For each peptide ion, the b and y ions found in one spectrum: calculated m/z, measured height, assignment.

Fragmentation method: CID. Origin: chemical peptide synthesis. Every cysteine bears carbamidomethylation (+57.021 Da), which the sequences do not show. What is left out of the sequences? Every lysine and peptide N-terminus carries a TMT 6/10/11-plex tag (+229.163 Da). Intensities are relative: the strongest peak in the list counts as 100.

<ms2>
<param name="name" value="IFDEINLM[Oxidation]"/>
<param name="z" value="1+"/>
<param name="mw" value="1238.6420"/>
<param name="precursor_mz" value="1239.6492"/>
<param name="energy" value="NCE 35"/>
<MZ>490.323 605.350 734.392 847.476 897.402 961.519 1074.603</MZ>
<rel>4 37 30 39 1 54 100</rel>
<annotation>"b2" "b3" "b4" "b5" "y7" "b6" "b7"</annotation>
</ms2>

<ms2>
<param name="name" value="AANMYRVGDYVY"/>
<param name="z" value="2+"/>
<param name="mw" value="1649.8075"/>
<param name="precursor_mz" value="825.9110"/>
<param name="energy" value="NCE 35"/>
<MZ>301.207 372.244 468.750 486.287 546.795 559.240 604.308 617.328 675.811 685.840 715.330 735.374 780.391 871.431 936.492 1034.494 1035.561 1092.582 1165.535 1207.609 1279.578 1350.615 1370.672</MZ>
<rel>4 3 4 3 7 9 88 6 1 26 1 100 4 2 2 3 3 5 2 2 3 7 1</rel>
<annotation>"b1" "b2" "b6++" "b3" "b8++" "y4" "b9++" "b4" "y11++" "b10++" "y6" "b11++" "b5" "y7" "b6" "y8" "b7" "b8" "y9" "b9" "y10" "y11" "b10"</annotation>
</ms2>

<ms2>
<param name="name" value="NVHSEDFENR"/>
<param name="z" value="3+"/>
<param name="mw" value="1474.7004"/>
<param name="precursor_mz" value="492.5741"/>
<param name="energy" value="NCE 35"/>
<MZ>175.119 289.162 290.674 334.190 344.213 398.711 418.204 443.282 448.691 456.225 529.759 565.273 566.755 580.340 594.280 651.302 680.300 809.342 896.374</MZ>
<rel>21 71 71 57 21 36 14 100 7 64 21 57 29 57 57 79 64 29 64</rel>
<annotation>"y1" "y2" "b3++" "b4++" "b1" "b5++" "y3" "b2" "y7++" "b6++" "b7++" "y4" "y9++" "b3" "b8++" "b9++" "y5" "y6" "y7"</annotation>
</ms2>